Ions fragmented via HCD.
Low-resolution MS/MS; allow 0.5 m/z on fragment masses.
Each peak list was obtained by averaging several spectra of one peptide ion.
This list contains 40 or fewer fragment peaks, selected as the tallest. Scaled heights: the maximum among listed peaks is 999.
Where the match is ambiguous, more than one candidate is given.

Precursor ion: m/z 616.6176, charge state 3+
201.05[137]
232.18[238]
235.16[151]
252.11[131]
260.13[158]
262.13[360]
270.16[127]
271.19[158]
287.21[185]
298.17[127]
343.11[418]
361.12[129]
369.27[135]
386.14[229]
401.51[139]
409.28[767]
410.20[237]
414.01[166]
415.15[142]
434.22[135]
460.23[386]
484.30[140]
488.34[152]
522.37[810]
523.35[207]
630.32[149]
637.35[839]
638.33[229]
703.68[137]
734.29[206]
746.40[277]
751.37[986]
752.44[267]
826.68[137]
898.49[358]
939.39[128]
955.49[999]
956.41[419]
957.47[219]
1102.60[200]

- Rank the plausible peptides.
  ISC[Carbamidomethyl]VGNDFGFNDIFSR
Conf.: firm, 99%

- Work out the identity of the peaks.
  b2 201.05, y2 262.13, b3-H2O 343.11, b3 361.12, y3 409.28, y3 13C 410.20, b4 460.23, y4 522.37, y4 13C 523.35, y5 637.35, y5 13C 638.33, y6-NH3 734.29, b7 746.40, y6 751.37, y6 13C 752.44, y7 898.49, y8 955.49, y8 13C 956.41, y9 1102.60